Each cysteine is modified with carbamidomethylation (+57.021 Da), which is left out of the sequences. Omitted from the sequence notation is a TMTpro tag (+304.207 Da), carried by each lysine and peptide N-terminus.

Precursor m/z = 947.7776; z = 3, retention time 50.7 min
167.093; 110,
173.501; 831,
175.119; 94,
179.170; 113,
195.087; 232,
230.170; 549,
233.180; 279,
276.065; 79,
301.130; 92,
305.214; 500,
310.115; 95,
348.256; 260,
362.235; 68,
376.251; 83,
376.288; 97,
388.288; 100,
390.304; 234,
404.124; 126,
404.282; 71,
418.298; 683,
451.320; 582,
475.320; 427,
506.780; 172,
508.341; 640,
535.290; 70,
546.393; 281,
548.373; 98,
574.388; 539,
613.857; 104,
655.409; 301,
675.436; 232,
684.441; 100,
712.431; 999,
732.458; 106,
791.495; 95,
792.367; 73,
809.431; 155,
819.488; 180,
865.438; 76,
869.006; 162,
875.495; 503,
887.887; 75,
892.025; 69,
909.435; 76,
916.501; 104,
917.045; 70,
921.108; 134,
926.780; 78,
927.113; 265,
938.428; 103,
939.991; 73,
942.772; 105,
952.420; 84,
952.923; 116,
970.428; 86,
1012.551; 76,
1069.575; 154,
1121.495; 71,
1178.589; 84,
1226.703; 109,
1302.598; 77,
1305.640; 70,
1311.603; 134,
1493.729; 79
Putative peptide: LGVTGSM(ox)CDQCQDGHYGFGK
Probability: 0.99
Formula: C107[13C]14H187N29[15N]4O39S3 | Precursor error: -2.4 ppm | Share of listed intensity explained: 59% | Protein match: Multiple epidermal growth factor-like domains protein 9 (Megf9, A6J807) | Protein positions: 273-292 | Organism: Rattus norvegicus | Order not shown by the fragments: M7-D13
Peak assignments: 167.093 internal-GH-CO, 195.087 internal-GH, 276.065 internal-CD, 301.130 internal-HY, 305.214 intact tag, 310.115 internal-DGH, 390.304 a1, 404.124 internal-CDQ, 418.298 b1, 451.320 y1, 475.320 b2, 506.780 y6^2, 508.341 y2, 535.290 y7^2, 546.393 a3, 574.388 b3, 655.409 y3, 675.436 b4, 712.431 y4, 732.458 b5, 791.495 a6, 792.367 y11-NH3^2, 819.488 b6, 875.495 y5, 1012.551 y6, 1069.575 y7, 1305.640 b10-CH4SO

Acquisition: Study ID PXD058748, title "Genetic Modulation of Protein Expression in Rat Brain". Sample species: Rattus norvegicus. Sample details: material: whole brain. Digestion: trypsin. For these measurements the instrument was Orbitrap Fusion and fragmentation was done by HCD.